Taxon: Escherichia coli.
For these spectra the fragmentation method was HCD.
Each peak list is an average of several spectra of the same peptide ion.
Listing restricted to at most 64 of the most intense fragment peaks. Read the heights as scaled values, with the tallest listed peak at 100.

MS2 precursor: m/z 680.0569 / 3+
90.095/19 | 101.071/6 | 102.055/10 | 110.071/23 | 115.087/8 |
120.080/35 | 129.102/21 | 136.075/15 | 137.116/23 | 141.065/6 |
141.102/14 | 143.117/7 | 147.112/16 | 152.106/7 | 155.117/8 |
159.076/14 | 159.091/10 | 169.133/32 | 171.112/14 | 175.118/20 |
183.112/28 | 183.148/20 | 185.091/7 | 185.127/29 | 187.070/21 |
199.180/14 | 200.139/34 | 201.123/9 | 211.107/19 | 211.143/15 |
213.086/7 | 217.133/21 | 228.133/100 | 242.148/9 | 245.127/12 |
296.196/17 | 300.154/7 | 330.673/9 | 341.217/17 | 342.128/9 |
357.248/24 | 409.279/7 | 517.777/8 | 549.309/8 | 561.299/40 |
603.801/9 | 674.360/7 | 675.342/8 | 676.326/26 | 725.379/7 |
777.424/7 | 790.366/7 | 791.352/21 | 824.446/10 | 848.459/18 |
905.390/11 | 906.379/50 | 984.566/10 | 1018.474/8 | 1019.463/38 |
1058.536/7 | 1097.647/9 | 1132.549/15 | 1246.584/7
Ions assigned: {"imm. E": 102.06, "imm. H": 110.07, "imm. F": 120.08, "a(2)": 143.12, "b(2)": 171.11, "y(1)": 185.13, "y(2)": 242.15, "y(5)": 549.31, "y(7)": 777.42, "y(8)": 848.46, "y(9)": 984.57, "y(10)": 1097.65}
Matches: {"IGVPFVDGGVIK[Label:13C(6)15N(2)]AEVVAHGR[Label:13C(6)15N(4)]": "90%"}
Modifications: a heavy SILAC label on K12 and a heavy SILAC label on R20 | Calculated mass: 2037.1490 Da | Share of listed intensity explained: 17% | Protein match: Large ribosomal subunit protein bL21 (rplU, P0AG48) | Protein positions: 49-68 | Species: Escherichia coli